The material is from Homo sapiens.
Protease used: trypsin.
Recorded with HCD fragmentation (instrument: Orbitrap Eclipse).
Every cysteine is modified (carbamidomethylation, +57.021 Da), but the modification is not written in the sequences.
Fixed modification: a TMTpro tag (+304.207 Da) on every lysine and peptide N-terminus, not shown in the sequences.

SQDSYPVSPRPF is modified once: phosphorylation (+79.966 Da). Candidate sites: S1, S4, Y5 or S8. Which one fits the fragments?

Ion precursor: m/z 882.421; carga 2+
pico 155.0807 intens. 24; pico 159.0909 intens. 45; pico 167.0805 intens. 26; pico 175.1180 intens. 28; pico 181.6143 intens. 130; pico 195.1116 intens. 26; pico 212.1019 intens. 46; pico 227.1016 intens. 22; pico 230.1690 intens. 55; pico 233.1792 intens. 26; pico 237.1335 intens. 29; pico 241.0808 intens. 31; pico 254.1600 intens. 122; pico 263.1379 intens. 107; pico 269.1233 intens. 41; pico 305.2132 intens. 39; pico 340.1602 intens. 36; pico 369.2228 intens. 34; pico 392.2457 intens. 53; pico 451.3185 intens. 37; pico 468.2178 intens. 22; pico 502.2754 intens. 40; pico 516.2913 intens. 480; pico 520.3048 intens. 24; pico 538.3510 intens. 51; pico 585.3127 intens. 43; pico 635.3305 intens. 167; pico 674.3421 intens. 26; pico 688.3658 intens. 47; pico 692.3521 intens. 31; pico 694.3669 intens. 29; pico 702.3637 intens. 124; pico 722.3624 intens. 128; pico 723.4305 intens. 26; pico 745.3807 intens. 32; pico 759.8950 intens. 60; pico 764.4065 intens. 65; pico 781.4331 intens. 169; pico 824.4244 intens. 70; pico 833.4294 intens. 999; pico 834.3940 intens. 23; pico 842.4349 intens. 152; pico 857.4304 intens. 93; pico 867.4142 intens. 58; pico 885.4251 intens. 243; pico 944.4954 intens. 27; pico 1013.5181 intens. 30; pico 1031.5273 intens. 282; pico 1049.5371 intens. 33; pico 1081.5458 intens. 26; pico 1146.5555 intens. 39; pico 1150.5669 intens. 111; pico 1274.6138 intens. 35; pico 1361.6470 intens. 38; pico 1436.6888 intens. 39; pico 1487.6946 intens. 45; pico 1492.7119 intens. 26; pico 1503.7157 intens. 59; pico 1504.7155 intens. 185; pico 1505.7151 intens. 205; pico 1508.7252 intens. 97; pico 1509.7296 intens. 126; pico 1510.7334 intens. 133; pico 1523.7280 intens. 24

What is seen for b5 at 885.4251 and b7 at 1081.5458 fits S8 and does not fit Y5. S8, not S4, is consistent with b4 at 722.3624, b5 at 885.4251 and b7 at 1081.5458. The fragment evidence, b3 at 635.3305, b4 at 722.3624 and b5 at 885.4251, agrees with S8 but not with S1. The position is S8, as in SQDSYPVS(+79.97)PRPF.

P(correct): 99%
Assignments:
internal-PR: 254.1600
y2: 263.1379
whole tag: 305.2132
b1: 392.2457
y4: 516.2913
b2: 520.3048
y5-H3PO4: 585.3127
b3: 635.3305
a4: 694.3669
b10-H3PO4++: 702.3637
b4: 722.3624
y7-H3PO4: 781.4331
parent-H3PO4++: 833.4294
a5: 857.4304
b5-H2O: 867.4142
b5: 885.4251
y8-H3PO4: 944.4954
y9-H3PO4: 1031.5273
b7: 1081.5458
y10-H3PO4: 1146.5555
b8-H3PO4: 1150.5669
y11-H3PO4: 1274.6138